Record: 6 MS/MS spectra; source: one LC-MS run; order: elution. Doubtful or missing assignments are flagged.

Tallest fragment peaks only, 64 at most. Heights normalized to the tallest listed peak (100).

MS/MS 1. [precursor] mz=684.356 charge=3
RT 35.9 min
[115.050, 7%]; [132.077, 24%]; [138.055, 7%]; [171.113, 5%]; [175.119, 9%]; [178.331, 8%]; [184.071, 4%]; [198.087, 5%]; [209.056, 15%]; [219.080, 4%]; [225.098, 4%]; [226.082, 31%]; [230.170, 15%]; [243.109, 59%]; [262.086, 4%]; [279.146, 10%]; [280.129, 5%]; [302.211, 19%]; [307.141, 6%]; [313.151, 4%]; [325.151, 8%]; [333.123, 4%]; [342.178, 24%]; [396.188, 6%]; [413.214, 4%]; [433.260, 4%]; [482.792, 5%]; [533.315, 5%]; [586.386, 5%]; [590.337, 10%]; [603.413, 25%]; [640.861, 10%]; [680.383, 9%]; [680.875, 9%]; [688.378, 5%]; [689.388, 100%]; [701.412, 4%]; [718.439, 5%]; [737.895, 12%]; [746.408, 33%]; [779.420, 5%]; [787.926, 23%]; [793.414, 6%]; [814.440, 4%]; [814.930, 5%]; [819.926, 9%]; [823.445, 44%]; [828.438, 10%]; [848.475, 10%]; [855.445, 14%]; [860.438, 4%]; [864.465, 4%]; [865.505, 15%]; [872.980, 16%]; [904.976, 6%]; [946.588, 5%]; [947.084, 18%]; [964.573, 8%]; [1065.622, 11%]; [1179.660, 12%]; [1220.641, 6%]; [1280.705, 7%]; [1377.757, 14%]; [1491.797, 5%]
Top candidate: NQVAM(+15.99)NPTNTVFDAK(+229.16)R
Confidence in the match: very high
Not ruled out: none close
Interpreted peaks:
| m/z | ion |
|---|---|
| 171.113 | internal-VA |
| 175.119 | y1+ |
| 219.080 | internal-AM(+15.99) |
| 225.098 | b2-H2O+ |
| 226.082 | b2-NH3+ |
| 230.170 | whole tag |
| 243.109 | b2+ |
| 262.086 | internal-M(+15.99)N |
| 302.211 | y3++ |
| 313.151 | internal-NPT |
| 325.151 | b3-NH3+ |
| 333.123 | internal-AM(+15.99)N |
| 342.178 | b3+ |
| 396.188 | b4-NH3+ |
| 413.214 | b4+ |
| 433.260 | y5++ |
| 482.792 | y6++ |
| 533.315 | y7++ |
| 586.386 | y3-NH3+ |
| 590.337 | y8++ |
| 603.413 | y3+ |
| 640.861 | y9++ |
| 680.383 | y10-H2O++ |
| 680.875 | y10-NH3++ |
| 689.388 | y10++ |
| 701.412 | y4-NH3+ |
| 718.439 | y4+ |
| 737.895 | y11-NH3++ |
| 746.408 | y11++ |
| 787.926 | y12-CH4SO++ |
| 819.926 | y12++ |
| 823.445 | y13-CH4SO++ |
| 848.475 | y5-NH3+ |
| 855.445 | y13++ |
| 865.505 | y5+ |
| 872.980 | y14-CH4SO++ |
| 904.976 | y14++ |
| 964.573 | y6+ |
| 1065.622 | y7+ |
| 1179.660 | y8+ |
| 1280.705 | y9+ |
| 1377.757 | y10+ |
| 1491.797 | y11+ |

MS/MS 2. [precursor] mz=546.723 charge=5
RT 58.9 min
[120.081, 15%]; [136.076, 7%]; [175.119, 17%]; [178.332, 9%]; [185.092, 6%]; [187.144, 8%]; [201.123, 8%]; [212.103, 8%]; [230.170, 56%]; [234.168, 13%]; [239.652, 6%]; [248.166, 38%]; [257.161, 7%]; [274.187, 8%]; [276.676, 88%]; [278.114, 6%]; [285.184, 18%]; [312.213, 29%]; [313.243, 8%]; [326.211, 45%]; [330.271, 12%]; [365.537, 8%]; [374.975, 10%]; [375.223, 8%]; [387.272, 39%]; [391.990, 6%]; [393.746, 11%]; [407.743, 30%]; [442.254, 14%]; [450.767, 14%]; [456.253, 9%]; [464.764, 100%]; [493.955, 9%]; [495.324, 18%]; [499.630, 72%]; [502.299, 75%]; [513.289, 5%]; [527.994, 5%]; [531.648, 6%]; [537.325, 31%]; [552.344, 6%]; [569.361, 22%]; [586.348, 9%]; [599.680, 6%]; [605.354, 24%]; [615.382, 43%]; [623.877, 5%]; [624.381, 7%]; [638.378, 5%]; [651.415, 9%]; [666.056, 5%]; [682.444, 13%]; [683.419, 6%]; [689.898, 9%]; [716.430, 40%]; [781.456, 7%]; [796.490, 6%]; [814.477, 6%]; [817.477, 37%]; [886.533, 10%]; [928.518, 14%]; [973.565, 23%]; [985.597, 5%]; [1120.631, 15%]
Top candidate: K(+229.16)HGVYNPNK(+229.16)IFGVTTLDIVR
Confidence in the match: low
Not ruled out: (+229.16)-KHGVYNPNK(+229.16)IFGVTTLDIVR (low)
Interpreted peaks (top candidate):
| m/z | ion |
|---|---|
| 120.081 | immonium F |
| 136.076 | immonium Y |
| 175.119 | y1+ |
| 201.123 | internal-VT |
| 212.103 | internal-NP |
| 230.170 | whole tag |
| 239.652 | b2-NH3++ |
| 248.166 | b2++ |
| 257.161 | y2-NH3+ |
| 274.187 | y2+ |
| 276.676 | b3++ |
| 278.114 | internal-YN |
| 326.211 | b4++ |
| 330.271 | a1+ |
| 387.272 | y3+ |
| 407.743 | b5++ |
| 456.253 | b6-NH3++ |
| 464.764 | b6++ |
| 495.324 | b2+ |
| 499.630 | b9+++ |
| 502.299 | y4+ |
| 513.289 | b7++ |
| 537.325 | b10+++ |
| 552.344 | b3+ |
| 569.361 | internal-PNK(+229.16) |
| 586.348 | b11+++ |
| 605.354 | b12+++ |
| 615.382 | y5+ |
| 638.378 | b13+++ |
| 651.415 | b4+ |
| 682.444 | internal-PNK(+229.16)I |
| 716.430 | y6+ |
| 814.477 | b5+ |
| 817.477 | y7+ |
| 886.533 | internal-PNK(+229.16)IFG |
| 928.518 | b6+ |
| 973.565 | y9+ |
| 1120.631 | y10+ |

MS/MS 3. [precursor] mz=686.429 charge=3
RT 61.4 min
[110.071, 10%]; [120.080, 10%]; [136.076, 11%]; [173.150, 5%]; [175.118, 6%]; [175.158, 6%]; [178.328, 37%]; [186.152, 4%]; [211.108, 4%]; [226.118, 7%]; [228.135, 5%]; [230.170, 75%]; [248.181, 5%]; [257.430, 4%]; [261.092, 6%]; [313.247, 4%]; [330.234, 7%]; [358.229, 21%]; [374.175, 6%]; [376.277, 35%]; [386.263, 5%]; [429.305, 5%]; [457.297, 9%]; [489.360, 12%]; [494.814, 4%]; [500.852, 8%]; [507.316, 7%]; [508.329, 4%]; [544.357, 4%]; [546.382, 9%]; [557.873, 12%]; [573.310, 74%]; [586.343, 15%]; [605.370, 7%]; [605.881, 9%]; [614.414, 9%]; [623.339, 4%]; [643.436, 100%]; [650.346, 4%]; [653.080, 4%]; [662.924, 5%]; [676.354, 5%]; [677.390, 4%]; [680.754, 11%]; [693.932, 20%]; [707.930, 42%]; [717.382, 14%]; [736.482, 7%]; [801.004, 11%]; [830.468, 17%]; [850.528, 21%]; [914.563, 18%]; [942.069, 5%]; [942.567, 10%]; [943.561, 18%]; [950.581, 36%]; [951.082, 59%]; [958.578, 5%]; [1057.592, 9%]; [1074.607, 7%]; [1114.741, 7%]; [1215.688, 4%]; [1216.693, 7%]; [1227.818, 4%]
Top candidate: (+229.16)-QVEMILNK(+229.16)PGLK(+229.16)
Confidence in the match: very high
Not ruled out: none close
Interpreted peaks:
| m/z | ion |
|---|---|
| 228.135 | internal-LN |
| 230.170 | whole tag |
| 261.092 | internal-EM |
| 330.234 | a1+ |
| 358.229 | b1+ |
| 374.175 | internal-EMI |
| 376.277 | y1+ |
| 429.305 | a2+ |
| 457.297 | b2+ |
| 489.360 | y2+ |
| 500.852 | y5++ |
| 546.382 | y3+ |
| 557.873 | y6++ |
| 586.343 | b3+ |
| 614.414 | y7++ |
| 643.436 | y4+ |
| 680.754 | prec-NH3+++ |
| 707.930 | b8++ |
| 717.382 | b4+ |
| 736.482 | y9++ |
| 801.004 | y10++ |
| 830.468 | b5+ |
| 850.528 | y11++ |
| 943.561 | b6+ |
| 1057.592 | b7+ |
| 1114.741 | y6+ |
| 1227.818 | y7+ |

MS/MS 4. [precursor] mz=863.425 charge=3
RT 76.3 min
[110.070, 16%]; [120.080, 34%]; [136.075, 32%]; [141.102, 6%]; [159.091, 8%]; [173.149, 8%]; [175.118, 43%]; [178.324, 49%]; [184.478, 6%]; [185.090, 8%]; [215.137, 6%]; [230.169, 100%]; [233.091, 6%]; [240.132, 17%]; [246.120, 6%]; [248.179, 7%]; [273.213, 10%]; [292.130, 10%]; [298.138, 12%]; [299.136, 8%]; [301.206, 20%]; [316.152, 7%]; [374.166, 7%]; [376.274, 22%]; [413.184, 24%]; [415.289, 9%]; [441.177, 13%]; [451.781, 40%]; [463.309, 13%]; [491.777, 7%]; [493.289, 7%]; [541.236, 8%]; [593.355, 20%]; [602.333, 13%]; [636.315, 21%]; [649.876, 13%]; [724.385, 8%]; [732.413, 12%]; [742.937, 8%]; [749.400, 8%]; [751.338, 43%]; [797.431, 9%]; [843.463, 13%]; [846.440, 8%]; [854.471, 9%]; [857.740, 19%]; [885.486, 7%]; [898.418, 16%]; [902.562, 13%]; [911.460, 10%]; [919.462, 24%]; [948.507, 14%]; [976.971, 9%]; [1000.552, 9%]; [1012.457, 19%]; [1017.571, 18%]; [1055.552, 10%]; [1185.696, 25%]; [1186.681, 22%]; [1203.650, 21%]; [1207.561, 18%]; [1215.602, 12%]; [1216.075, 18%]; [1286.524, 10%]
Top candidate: (+229.16)-AGYDDFNC(+57.02)NVWDALK(+229.16)ADR
Confidence in the match: very high
Not ruled out: none close
Interpreted peaks:
| m/z | ion |
|---|---|
| 120.080 | immonium F |
| 136.075 | immonium Y |
| 159.091 | immonium W |
| 175.118 | y1+ |
| 230.169 | whole tag |
| 273.213 | a1+ |
| 301.206 | b1+ |
| 451.781 | y6++ |
| 493.289 | a3+ |
| 602.333 | y8++ |
| 636.315 | b4+ |
| 751.338 | b5+ |
| 857.740 | prec-NH3+++ |
| 898.418 | b6+ |
| 902.562 | y6+ |
| 919.462 | y13++ |
| 976.971 | y14++ |
| 1000.552 | y7-NH3+ |
| 1012.457 | b7+ |
| 1017.571 | y7+ |
| 1203.650 | y8+ |
| 1207.561 | b17++ |
| 1286.524 | b9+ |

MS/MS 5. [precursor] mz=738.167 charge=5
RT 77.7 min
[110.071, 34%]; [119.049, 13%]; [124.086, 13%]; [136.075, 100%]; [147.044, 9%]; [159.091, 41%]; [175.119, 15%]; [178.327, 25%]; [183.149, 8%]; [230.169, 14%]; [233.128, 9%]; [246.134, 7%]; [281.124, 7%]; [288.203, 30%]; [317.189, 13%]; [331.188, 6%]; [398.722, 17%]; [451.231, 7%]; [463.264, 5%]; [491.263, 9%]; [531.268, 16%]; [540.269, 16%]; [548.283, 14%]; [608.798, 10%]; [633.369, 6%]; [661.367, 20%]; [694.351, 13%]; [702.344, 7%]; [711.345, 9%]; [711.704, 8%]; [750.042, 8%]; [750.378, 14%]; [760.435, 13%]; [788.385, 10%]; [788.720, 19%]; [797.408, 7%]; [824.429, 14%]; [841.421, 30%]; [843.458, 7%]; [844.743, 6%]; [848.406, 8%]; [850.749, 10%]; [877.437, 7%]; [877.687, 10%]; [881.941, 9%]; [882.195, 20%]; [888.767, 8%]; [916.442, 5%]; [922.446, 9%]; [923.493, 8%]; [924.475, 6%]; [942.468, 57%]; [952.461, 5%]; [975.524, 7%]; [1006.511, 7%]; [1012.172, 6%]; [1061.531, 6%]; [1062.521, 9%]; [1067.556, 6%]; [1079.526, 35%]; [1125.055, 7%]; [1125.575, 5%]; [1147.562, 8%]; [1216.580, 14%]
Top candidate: YPIEHGIITNWDDMEK(+229.16)IWHHTFYNELR
Confidence in the match: high
Not ruled out: none close
Interpreted peaks:
| m/z | ion |
|---|---|
| 110.071 | immonium H |
| 136.075 | immonium Y |
| 159.091 | immonium W |
| 175.119 | y1+ |
| 230.169 | whole tag |
| 233.128 | a2+ |
| 288.203 | y2+ |
| 531.268 | y8-H2O++ |
| 540.269 | y8++ |
| 608.798 | y9++ |
| 694.351 | y5+ |
| 711.345 | b12-H2O++ |
| 711.704 | y14+++ |
| 750.042 | y15+++ |
| 750.378 | y15+++ M+1 |
| 788.385 | y16+++ |
| 788.720 | y16+++ M+1 |
| 841.421 | y6+ |
| 923.493 | b8+ |
| 942.468 | y7+ |
| 1061.531 | y8-H2O+ |
| 1079.526 | y8+ |
| 1216.580 | y9+ |

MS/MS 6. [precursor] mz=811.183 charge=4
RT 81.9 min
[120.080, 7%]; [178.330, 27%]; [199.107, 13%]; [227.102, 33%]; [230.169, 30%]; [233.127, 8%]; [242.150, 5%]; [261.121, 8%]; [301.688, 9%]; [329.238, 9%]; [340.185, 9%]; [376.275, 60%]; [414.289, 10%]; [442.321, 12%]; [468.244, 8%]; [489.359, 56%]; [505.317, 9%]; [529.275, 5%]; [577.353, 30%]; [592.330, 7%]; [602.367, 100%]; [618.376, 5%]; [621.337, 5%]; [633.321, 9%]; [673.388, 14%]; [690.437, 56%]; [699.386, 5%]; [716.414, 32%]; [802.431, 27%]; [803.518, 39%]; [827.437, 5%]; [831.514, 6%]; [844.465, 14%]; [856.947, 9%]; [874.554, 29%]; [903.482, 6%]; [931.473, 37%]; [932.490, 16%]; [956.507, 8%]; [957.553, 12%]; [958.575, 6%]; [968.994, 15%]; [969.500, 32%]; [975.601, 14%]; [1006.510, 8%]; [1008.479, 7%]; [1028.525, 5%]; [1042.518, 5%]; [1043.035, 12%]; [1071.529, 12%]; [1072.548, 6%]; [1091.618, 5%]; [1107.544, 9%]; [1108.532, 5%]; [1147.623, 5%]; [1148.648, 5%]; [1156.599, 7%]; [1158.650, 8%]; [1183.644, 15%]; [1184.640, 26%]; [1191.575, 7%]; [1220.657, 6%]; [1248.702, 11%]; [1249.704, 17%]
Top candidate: (+229.16)-VIC(+57.02)AEEPYIC(+57.02)K(+229.16)DFPETN(+0.98)NILK(+229.16)
Confidence in the match: low
Not ruled out: (+229.16)-VIC(+57.02)AEEPYIC(+57.02)K(+229.16)DFPETNN(+0.98)ILK(+229.16) (low)
Interpreted peaks (top candidate):
| m/z | ion |
|---|---|
| 120.080 | immonium F |
| 230.169 | whole tag |
| 329.238 | b1+ |
| 376.275 | y1+ |
| 442.321 | b2+ |
| 489.359 | y2+ |
| 633.321 | internal-C(+57.02)K(+229.16)D |
| 673.388 | b4+ |
| 802.431 | b5+ |
| 831.514 | y5+ |
| 903.482 | a6+ |
| 931.473 | b6+ |
| 968.994 | b12++ |
| 969.500 | b12++ M+1 |
| 1028.525 | b7+ |
| 1158.650 | y8+ |
| 1191.575 | b8+ |

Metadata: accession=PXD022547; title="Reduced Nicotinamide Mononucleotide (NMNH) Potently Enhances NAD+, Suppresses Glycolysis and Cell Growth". The sample under study is from Homo sapiens. Sample details: material: cultured cells. Proteolysis was carried out with trypsin. The mass spectrometer used was Orbitrap Fusion Lumos, with HCD as the fragmentation method.